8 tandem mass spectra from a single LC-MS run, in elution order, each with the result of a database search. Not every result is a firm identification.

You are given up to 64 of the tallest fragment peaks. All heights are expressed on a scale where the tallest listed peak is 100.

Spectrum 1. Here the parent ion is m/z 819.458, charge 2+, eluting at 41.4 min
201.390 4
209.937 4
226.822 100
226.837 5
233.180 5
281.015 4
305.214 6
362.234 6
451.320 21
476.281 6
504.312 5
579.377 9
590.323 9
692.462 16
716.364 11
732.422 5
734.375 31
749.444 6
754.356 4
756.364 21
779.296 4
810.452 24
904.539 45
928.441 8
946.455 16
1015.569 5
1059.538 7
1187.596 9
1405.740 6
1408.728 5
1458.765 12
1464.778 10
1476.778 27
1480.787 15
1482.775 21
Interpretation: no reliable match
Precursor neutral mass: 1636.901 Da

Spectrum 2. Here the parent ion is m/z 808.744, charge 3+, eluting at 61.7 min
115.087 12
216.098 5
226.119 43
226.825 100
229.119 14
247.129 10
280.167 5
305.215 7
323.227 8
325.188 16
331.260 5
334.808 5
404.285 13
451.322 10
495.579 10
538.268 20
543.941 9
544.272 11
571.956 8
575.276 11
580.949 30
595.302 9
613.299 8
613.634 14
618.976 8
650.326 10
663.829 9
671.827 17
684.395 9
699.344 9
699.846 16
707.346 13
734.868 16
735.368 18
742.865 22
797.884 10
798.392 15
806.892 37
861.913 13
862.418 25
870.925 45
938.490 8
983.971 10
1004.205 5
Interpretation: [+304.2071]-VYAGNEHNH[+15.9949]AAQQPQVLDI, probability 60%; else [+304.2071]-VYAGNEH[+15.9949]NHAAQQPQVLDI, probability 10%
The site of the modification is ambiguous.
Precursor neutral mass: 2423.210 Da
Annotated peaks (top candidate):
226.12,int(QP)
229.12,y2-H2O
247.13,y2
305.22,cleaved tag
325.19,int(PQV)
404.29,b1
595.30,b8++
671.83,b9++
684.40,y6
707.35,b10++
734.87,y13-H2O++
735.37,y13-NH3++
742.87,b11++
797.88,b12-H2O++
798.39,b12-NH3++
806.89,b12++
861.91,b13-H2O++
862.42,b13-NH3++
870.93,b13++
938.49,b6

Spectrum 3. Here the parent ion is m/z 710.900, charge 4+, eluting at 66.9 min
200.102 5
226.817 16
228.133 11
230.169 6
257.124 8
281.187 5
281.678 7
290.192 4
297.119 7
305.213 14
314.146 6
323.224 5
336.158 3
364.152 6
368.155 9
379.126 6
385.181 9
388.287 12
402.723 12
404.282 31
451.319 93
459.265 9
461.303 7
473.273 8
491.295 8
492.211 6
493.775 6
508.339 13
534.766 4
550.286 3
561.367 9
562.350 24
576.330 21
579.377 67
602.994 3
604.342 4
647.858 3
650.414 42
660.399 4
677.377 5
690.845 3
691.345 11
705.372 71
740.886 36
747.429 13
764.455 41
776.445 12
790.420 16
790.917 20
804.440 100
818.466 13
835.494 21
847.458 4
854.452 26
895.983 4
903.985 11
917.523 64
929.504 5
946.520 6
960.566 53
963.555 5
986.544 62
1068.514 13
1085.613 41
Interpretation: [+304.2071]-S[+27.9949]EK[+304.2071]PESGEVQVVVADAAGK[+304.2071], probability 85%
Molecular formula: C105[13C]21H209N25[15N]6O41
Precursor neutral mass: 2839.571 Da
Order not shown by the fragments: S1-K3, P4-E5, G7-E8, V12-D15
Annotated peaks:
200.10,int(AAG)
281.68,y3-NH3++
290.19,y3++
305.21,cleaved tag
451.32,y1
491.30,b3++
508.34,y2
561.37,y3-H2O
562.35,y3-NH3
579.38,y3
604.34,b5++
647.86,b6++
650.41,y4
740.89,b8++
747.43,y5-H2O
790.42,b9++
790.92,b9++ 13C
818.47,y6-H2O
854.45,b10++
903.99,b11++

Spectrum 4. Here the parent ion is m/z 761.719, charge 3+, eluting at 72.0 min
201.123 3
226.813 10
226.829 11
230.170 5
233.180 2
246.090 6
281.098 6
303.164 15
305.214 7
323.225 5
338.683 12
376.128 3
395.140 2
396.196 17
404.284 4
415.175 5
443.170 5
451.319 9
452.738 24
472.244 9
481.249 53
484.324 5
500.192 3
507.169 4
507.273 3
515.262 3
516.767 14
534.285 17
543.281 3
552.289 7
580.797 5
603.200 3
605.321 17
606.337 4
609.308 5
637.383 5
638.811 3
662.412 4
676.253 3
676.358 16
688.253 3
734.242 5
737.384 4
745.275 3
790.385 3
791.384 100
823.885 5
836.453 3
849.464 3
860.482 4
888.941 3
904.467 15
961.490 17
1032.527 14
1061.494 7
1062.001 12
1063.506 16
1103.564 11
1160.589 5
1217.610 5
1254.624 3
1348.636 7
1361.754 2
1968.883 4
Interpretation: no confident match
Precursor neutral mass: 2282.135 Da

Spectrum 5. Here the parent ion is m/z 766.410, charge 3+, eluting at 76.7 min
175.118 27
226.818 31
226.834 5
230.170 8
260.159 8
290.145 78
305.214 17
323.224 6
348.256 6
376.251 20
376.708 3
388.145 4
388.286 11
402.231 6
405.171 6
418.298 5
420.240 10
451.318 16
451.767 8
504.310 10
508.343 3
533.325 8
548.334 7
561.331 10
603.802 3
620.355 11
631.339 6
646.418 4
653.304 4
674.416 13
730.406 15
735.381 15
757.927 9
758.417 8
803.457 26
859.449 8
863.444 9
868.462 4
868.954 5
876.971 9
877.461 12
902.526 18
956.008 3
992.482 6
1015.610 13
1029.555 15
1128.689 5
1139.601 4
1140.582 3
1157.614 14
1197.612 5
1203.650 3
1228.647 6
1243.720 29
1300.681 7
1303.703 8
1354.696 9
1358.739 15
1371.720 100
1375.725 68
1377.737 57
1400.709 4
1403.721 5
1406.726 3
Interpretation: [+304.2071]-DISDQENVDK[+304.2071]WVLQ, probability 70%
Precursor neutral mass: 2296.208 Da
Annotated peaks:
260.16,y2
305.21,cleaved tag
420.24,b1
533.33,b2
620.36,b3
735.38,b4
863.44,b5
876.97,b10++
992.48,b6

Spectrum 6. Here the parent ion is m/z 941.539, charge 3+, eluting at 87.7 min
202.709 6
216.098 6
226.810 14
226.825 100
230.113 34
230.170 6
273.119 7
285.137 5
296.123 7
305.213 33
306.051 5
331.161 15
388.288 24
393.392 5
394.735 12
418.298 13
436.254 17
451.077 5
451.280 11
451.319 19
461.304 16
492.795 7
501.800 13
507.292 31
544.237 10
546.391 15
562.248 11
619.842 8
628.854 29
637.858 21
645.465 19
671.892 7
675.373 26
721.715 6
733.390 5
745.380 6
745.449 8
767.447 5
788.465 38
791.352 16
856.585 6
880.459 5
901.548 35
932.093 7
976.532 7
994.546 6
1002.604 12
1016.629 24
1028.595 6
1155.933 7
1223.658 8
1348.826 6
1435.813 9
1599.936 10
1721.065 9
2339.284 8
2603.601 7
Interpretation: [+304.2071]-MAPALLTGNTIVIK[+304.2071]PSEFTPN, probability 99%
Molecular formula: C116[13C]14H214N26[15N]4O36S
Precursor neutral mass: 2821.595 Da
Order not shown by the fragments: P3-A4, G8-I11, V12-I13, P15-F18, P20-N21
Annotated peaks:
230.11,y2
273.12,int(TGN)
305.21,cleaved tag
331.16,y3
436.25,b1
507.29,b2
562.25,int(PSEFT)
645.47,int(VIK[+304.2071])
675.37,b4
788.47,b5
791.35,y7
901.55,b6
1002.60,b7
1016.63,b14++
1223.66,y8
1435.81,y10
1599.94,b13

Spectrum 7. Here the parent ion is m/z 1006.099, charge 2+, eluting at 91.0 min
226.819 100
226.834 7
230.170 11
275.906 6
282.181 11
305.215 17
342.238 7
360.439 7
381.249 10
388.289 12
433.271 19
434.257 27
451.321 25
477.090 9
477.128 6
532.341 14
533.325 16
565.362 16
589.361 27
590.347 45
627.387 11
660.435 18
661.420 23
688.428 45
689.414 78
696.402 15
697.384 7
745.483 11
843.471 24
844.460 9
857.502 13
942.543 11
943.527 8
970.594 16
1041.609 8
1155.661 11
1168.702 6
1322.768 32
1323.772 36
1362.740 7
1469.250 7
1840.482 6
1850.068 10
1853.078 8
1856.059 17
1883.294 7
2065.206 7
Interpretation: [+304.2071]-Q[+0.9840]VGVPALVVFMNK[+304.2071], probability 95%
Molecular formula: C81[13C]14H157N17[15N]4O23S
Precursor neutral mass: 2010.183 Da
Order not shown by the fragments: P5-A6
Annotated peaks:
282.18,int(PAL)
305.22,cleaved tag
381.25,int(VPAL)
434.26,b1
451.32,y1
533.33,b2
565.36,y2
590.35,b3
627.39,int(PALVVF)
661.42,a4
689.41,b4
696.40,y3
843.47,y4
857.50,b6
942.54,y5
970.59,b7
1041.61,y6

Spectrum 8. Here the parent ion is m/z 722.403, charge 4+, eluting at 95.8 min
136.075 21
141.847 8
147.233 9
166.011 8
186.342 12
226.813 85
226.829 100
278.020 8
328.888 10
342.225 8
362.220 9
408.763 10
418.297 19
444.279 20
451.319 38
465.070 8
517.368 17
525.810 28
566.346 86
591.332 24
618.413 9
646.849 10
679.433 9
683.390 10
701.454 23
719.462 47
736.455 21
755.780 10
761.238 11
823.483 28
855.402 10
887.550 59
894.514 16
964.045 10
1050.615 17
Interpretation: [+304.2071]-IVTTPAYMLAQNIAEAASGIDK[+304.2071] as its M+1 isotope, probability 98%
Molecular formula: C116[13C]14H215N27[15N]4O39S
Precursor neutral mass: 2885.583 Da (M+1 peak)
Order not shown by the fragments: P5-A6, M8-A16
Annotated peaks:
136.08,immonium Y
418.30,b1
451.32,y1
517.37,b2
566.35,y2
618.41,b3
679.43,y3
701.45,b4-H2O
719.46,b4
736.46,y4
823.48,y5
887.55,b6
894.51,y6
1050.62,b7

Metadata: The digesting enzyme was trypsin. Spectrometer: Orbitrap Fusion Lumos.